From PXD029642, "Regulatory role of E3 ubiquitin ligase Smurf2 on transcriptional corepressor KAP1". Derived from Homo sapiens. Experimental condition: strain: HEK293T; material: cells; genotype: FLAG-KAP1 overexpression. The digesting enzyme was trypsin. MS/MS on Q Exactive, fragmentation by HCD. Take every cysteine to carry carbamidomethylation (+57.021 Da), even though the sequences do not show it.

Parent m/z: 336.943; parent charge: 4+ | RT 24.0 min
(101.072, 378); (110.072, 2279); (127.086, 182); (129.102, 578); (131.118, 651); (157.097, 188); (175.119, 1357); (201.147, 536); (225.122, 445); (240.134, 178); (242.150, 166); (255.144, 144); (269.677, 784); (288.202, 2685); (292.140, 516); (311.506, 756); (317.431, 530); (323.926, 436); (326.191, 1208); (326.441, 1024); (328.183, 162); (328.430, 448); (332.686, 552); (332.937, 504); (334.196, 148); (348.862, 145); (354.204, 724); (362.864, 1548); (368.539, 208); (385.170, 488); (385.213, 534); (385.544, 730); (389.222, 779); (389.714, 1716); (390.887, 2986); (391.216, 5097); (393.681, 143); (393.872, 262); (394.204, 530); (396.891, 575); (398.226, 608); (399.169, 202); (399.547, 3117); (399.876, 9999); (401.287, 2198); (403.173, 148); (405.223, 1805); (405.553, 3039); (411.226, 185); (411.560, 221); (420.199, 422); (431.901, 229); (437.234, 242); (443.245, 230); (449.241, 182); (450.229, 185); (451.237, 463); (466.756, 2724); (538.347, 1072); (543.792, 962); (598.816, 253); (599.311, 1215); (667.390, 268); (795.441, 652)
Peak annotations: {"175.119": "y1", "288.202": "y2", "401.287": "y3", "201.147": "y3^2", "538.347": "y4", "269.677": "y4^2", "667.390": "y5", "334.196": "y5^2", "795.441": "y6", "398.226": "y6^2", "466.756": "y7^2", "311.506": "y7^3", "368.539": "y8^3", "411.226": "y9^3", "242.150": "b2", "390.887": "b9^3", "389.222": "y6-H2O^2", "389.714": "y6-NH3^2", "543.792": "y8-NH3^2", "225.122": "b2-NH3", "332.686": "precursor-NH3^4", "101.072": "immonium Q", "110.072": "immonium H", "332.937": "precursor-NH3^4 M+1", "411.560": "y9^3 M+1"}
Putative IDs:
1) IQK(carb)HQEHILR (prob. 0.75)
2) (carb)-IQKHQEHILR (prob. 0.15)
Same sequence; the site is what is uncertain.
Organism: Homo sapiens